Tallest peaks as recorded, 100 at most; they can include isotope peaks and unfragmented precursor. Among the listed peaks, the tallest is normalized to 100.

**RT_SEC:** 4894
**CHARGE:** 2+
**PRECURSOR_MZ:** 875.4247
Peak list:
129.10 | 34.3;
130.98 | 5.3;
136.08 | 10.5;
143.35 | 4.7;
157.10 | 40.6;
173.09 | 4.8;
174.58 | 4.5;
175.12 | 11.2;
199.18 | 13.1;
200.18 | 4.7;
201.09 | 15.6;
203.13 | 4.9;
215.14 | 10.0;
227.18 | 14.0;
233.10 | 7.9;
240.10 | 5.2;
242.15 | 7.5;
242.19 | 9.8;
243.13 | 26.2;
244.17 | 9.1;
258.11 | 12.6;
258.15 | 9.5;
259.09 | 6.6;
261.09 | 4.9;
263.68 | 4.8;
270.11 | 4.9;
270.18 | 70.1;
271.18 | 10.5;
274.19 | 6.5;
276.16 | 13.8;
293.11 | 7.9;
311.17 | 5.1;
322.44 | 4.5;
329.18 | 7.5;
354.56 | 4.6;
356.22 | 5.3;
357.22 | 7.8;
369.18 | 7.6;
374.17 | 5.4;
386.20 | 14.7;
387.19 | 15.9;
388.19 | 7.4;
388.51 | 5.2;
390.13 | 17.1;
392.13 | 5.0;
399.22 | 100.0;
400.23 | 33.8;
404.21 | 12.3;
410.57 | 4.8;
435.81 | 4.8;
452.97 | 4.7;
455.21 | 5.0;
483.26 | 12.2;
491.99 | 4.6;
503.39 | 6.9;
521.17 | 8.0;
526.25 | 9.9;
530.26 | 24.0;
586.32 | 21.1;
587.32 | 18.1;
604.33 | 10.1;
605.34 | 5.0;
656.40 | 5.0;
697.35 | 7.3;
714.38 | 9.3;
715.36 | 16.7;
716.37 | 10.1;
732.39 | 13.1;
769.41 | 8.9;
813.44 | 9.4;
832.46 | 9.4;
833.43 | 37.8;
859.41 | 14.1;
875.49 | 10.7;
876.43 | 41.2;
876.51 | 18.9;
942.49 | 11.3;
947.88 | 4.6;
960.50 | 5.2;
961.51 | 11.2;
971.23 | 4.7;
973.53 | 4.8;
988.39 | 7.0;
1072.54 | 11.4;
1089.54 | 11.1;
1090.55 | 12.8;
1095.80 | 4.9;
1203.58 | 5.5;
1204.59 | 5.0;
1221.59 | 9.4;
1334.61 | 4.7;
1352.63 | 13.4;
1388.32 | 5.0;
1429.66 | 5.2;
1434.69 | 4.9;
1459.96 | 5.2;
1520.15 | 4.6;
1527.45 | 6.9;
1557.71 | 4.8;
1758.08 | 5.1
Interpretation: [+43.0058]-LLEMMEEVQSLQEK (0.99)
PTMs: carbamylation on the N-terminus; Theoretical neutral mass: 1748.8325 Da; Error: +1.4 ppm; Intensity explained: 56%; Precursor neutral mass: 1748.835 Da; Order not shown by the fragments: E7-V8, S10-L11, E13-K14
Peak labels: 276.16 (y2) | 404.21 (y3) | 604.33 (y5) | 732.39 (y6) | 960.50 (y8) | 1089.54 (y9) | 157.10 (b1) | 270.18 (b2) | 399.22 (b3) | 530.26 (b4) | 258.15 (y2-H2O) | 386.20 (y3-H2O) | 387.19 (y3-NH3) | 586.32 (y5-H2O) | 714.38 (y6-H2O) | 715.36 (y6-NH3) | 813.44 (y7-H2O) | 942.49 (y8-H2O) | 129.10 (a1) | 242.19 (a2) | 215.14 (int LE-CO) | 233.10 (int EM-CO) | 240.10 (int QE-H2O) | 242.15 (int LQ) | 243.13 (int LE) | 258.11 (int QE) | 259.09 (int EE) | 261.09 (int EM) | 311.17 (int QSL-H2O) | 329.18 (int QSL) | 374.17 (int LEM) | 390.13 (int MEE) | 392.13 (int EMM) | 521.17 (int EMME) | 271.18 (b2 isotope) | 388.19 (y3-NH3 isotope) | 400.23 (b3 isotope) | 605.34 (y5 isotope) | 716.37 (y6-NH3 isotope) | 1090.55 (y9 isotope)

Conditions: The analysed material came from Homo sapiens. The sample: clinical group: histologically normal; time: adult; material: CD4+ T cells; extract: basic reversed-phase peptide fractionation; method: basic reversed-phase fractionation, LTQ Orbitrap Elite; fraction: 22. Proteolytic enzyme: trypsin. Fragmentation was carried out by HCD.